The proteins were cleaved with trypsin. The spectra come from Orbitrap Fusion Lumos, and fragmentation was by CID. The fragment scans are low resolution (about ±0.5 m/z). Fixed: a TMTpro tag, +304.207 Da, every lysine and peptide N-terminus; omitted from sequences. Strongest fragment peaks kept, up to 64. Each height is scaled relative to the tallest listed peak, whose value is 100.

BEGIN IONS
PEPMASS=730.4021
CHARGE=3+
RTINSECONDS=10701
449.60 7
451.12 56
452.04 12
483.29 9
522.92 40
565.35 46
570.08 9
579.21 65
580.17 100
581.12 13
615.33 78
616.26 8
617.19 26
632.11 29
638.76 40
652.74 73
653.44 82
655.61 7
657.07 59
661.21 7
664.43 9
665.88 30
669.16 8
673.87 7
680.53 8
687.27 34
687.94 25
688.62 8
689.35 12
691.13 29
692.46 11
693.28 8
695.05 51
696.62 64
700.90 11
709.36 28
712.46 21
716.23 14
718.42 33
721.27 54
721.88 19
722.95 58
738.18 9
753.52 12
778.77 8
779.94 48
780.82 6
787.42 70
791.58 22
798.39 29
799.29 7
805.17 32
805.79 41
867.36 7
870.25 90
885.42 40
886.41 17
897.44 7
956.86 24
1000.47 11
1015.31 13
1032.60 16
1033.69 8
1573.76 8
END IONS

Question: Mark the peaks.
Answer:
  451.12 y1 +K
  580.17 y2 +E
  798.39 y4 +AF
  885.42 y5 +S
  1032.60 y6 +F
  570.08 b2 +QH
  669.16 b3 +V
  897.44 b5 +LD
  449.60 b5 2+
  522.92 b6 2+ +M[Oxidation]
  579.21 b7 2+ +L
  652.74 b8 2+ +F
  696.62 b9 2+ +S
  805.79 b11 2+ +AF
  870.25 b12 2+ +E
  709.36 y3-H2O
  867.36 y5-H2O
  687.27 b9-H2O 2+
  722.95 b10-H2O 2+
  452.04 y1 isotope
  581.12 y2 isotope
  799.29 y4 isotope
  886.41 y5 isotope
  1033.69 y6 isotope

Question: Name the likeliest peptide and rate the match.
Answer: QHVLDM[Oxidation]LFSAFEK
Estimated confidence: 0.99
Other candidates: none found

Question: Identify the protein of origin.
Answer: General transcription factor IIF subunit 2 (Gtf2f2, Q8R0A0), residues 181 to 193.

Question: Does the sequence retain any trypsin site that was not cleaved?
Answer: The peptide contains none.

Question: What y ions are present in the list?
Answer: y1, y2, y4, y5 and y6.